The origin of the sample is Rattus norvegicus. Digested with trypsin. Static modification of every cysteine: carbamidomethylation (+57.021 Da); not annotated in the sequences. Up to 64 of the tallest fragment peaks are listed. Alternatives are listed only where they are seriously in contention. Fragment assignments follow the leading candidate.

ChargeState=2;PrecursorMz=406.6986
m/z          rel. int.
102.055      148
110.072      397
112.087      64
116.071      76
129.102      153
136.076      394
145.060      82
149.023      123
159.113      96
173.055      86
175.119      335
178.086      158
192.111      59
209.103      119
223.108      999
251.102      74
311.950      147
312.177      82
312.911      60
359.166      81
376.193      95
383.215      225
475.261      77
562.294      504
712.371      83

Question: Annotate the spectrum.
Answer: 112.09 is imm R-17 | 136.08 is imm Y | 175.12 is y1 | 223.11 is a2 | 251.10 is b2 | 359.17 is y3-17 | 376.19 is y3 | 475.26 is y4 | 562.29 is y5

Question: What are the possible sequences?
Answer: SYSVNSR
Est. probability: 98%

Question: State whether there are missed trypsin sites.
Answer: None.

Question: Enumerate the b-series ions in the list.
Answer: b2.

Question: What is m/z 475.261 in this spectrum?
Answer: The peak at m/z 475.261 is y4: the last 4 residues (VNSR), charge 1+.